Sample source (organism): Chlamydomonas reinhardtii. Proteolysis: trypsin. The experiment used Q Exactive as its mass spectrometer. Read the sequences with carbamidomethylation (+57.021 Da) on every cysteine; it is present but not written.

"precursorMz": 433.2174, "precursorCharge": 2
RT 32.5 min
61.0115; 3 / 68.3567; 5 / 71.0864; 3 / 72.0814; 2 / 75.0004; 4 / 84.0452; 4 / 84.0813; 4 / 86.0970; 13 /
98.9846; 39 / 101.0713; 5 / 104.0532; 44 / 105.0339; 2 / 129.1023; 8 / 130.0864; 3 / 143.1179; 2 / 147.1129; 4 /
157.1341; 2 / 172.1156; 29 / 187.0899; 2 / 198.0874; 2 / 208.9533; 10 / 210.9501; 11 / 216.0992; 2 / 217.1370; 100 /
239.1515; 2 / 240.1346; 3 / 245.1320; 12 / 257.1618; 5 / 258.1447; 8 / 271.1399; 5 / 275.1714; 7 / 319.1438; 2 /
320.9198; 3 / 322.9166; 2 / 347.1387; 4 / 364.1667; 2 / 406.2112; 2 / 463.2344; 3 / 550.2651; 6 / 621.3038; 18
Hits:
- MIASGMQK	99%
Monoisotopic mass: 864.4197 Da; Precursor mass error: +0.6 ppm; Intensity explained: 66%; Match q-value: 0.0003; Protein: Malic enzyme (CHLRE_06g268750v5, A0A2K3DN65); Protein positions: 377-384; Precursor neutral mass: 864.420 Da; Stretches of unproven order: M1-I2
Peaks accounted for:
y1: 147.11
y2: 275.17
y3: 406.21
y4: 463.23
y5: 550.27
y6: 621.30
b2: 245.13
y1-H2O: 129.10
y1-NH3: 130.09
y2-H2O: 257.16
y2-NH3: 258.14
a2: 217.14
ASG-H2O internal: 198.09
ASG internal: 216.10
ASGM internal: 347.14
Imm-Q-NH3: 84.05
Imm-K-NH3: 84.08
Imm-L/I: 86.10
Imm-Q: 101.07
Imm-M: 104.05